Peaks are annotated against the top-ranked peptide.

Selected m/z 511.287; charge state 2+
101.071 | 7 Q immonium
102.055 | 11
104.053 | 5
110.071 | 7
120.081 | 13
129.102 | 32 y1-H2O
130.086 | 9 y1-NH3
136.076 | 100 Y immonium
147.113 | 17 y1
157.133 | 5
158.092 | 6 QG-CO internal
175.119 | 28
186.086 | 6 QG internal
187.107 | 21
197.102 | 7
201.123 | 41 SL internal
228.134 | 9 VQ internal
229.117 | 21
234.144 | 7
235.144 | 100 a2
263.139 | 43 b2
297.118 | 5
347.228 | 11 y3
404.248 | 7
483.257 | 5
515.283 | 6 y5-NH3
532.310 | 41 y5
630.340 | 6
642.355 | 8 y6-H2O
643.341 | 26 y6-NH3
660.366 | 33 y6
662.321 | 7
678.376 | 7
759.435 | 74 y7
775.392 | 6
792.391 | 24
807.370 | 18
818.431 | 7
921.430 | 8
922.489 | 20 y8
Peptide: VYVQGQSLK - very strong
Modifications: none; Elemental formula: C46H76N12O14; Matched intensity: 72%; Bond coverage: 6 of 8; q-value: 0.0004; From protein: Complement factor H (Cfh, P06909); Location: 405-413; Species: Mus musculus; Precursor neutral mass: 1020.559 Da; Order taken from the database: G5-Q6, S7-L8

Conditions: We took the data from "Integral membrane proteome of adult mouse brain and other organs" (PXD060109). The sample analysed here came from Mus musculus. Protease for the digest: trypsin.